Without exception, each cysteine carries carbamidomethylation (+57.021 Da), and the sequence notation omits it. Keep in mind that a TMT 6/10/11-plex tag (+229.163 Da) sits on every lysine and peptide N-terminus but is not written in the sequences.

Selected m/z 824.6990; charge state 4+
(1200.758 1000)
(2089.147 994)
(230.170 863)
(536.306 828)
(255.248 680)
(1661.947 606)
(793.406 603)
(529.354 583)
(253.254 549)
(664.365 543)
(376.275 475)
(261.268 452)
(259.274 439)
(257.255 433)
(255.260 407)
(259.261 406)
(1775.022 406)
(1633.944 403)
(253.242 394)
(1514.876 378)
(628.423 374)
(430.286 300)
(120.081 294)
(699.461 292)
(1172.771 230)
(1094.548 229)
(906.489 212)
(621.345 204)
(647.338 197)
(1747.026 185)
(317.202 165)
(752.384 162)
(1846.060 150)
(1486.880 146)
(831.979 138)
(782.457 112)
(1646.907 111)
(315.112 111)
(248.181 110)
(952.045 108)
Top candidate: SIVVASGKPGCFIAGADIGMLEQCK
Estimated probability: 99%
Modified residues: only the fixed ones
Chemical formula: C136[13C]12H246N33[15N]3O41S3
Intensity explained: 63%
Backbone bonds with an ion: 17 of 24
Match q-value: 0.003
Protein: Trifunctional enzyme subunit alpha, mitochondrial (MGAL_10B033388, A0A8B6CMG1)
Residues: 86-110
Species: Mytilus galloprovincialis
Termini: one end was not made by the enzyme
Order taken from the database: S6-C11, A16-D17, G19-M20
Peak annotations:
120.081 Imm-F
230.170 whole tag
315.112 int(PGC)
317.202 b1+
376.275 y1+
430.286 b2+
529.354 b3+
536.306 y2+
628.423 b4+
647.338 y3-NH3+
664.365 y3+
699.461 b5+
752.384 y12-H2O++
793.406 y4+
906.489 y5+
952.045 b15++
1094.548 y7+
1486.880 a11+
1514.876 b11+
1633.944 a12+
1661.947 b12+
1747.026 a13+
1775.022 b13+
1846.060 b14+
2089.147 b17+

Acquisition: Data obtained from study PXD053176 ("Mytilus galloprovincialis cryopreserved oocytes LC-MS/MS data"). The specimen is from Mytilus galloprovincialis. Sample conditions: material: oocytes; multiplexed conditions: seawater control, DMSO 1.5 M, ethylene glycol 1.5 M, each cryoprotectant with flash freezing or monitored slow freezing; fraction: 7. Proteolytic enzyme: trypsin. Instrument = LTQ Orbitrap Elite.